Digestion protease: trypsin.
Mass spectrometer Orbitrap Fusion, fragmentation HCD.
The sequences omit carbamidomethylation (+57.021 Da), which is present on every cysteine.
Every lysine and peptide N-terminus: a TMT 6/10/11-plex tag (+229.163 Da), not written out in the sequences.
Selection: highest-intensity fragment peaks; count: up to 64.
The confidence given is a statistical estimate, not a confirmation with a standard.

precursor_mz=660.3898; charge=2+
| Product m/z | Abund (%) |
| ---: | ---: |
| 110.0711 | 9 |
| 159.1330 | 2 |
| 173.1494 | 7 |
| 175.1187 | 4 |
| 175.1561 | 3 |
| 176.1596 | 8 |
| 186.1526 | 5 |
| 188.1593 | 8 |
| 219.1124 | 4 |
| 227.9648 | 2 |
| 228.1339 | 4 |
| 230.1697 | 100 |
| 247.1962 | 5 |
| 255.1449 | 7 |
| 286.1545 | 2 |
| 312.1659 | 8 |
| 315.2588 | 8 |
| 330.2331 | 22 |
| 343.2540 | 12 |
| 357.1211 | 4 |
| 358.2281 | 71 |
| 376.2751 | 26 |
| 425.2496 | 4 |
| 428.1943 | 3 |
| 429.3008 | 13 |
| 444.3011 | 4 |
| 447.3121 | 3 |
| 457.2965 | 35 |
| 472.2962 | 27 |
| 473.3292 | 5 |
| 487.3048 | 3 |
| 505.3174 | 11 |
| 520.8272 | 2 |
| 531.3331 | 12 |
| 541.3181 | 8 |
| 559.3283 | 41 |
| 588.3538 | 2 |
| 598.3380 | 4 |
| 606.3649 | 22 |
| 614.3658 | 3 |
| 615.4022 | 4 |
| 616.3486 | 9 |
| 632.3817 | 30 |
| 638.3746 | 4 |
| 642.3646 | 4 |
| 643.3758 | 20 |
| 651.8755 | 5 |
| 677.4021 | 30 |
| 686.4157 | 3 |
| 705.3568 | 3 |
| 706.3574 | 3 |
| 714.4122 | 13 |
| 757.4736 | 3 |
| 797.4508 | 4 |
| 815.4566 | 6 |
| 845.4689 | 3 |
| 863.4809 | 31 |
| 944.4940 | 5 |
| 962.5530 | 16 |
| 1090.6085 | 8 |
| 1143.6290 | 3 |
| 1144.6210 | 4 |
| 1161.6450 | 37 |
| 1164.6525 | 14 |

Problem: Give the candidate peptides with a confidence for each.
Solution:
1. QVWATEK, 0.99

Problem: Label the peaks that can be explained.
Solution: tag ion at 230.1697; b1+ at 358.2281; b2+ at 457.2965; y5+ at 863.4809; y4+ at 677.4021; y1+ at 376.2751; a1+ at 330.2331; y3+ at 606.3649; b3+ at 643.3758; y6+ at 962.5530; a2+ at 429.3008; b4+ at 714.4122; y2+ at 505.3174; b5+ at 815.4566; b6+ at 944.4940; prec-NH3++ at 651.8755; b5-H2O+ at 797.4508; y2-H2O+ at 487.3048; a4+ at 686.4157; y5-H2O+ at 845.4689; y3-H2O+ at 588.3538; int VW at 286.1545